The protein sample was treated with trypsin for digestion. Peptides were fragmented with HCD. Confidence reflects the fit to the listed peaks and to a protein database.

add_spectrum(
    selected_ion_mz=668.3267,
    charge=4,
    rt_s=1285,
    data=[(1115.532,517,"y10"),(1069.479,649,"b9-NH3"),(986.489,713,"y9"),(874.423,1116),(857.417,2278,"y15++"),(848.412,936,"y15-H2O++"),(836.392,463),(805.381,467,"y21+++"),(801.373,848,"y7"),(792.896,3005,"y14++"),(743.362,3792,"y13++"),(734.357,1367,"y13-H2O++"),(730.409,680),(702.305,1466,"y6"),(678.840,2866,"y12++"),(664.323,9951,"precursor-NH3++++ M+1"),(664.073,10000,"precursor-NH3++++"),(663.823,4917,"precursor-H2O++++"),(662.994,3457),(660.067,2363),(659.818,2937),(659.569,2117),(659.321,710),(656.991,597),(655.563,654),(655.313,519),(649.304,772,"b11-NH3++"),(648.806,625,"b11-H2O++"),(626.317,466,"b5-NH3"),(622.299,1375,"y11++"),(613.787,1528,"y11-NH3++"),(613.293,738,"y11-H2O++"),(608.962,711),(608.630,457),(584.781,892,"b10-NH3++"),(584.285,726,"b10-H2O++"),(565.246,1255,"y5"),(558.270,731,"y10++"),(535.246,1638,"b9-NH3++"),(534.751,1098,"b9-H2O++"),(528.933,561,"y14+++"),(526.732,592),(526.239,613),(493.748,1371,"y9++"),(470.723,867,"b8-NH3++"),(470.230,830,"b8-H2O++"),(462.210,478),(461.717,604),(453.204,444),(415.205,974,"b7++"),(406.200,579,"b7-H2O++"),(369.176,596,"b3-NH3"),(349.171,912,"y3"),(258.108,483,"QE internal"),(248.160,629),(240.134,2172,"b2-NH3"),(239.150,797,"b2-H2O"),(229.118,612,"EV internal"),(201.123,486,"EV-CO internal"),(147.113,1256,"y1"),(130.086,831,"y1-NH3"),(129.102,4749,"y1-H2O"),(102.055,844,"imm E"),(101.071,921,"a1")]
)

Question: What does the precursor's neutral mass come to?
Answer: 2669.278 Da, where the mass equals 4 times (m/z − 1.00728).

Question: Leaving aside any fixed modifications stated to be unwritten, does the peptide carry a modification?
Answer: Nope.

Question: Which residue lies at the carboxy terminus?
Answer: Lysine, symbol K.

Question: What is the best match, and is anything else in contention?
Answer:
1. QKEKEDAQEVELQEGKVHSESDK 0.99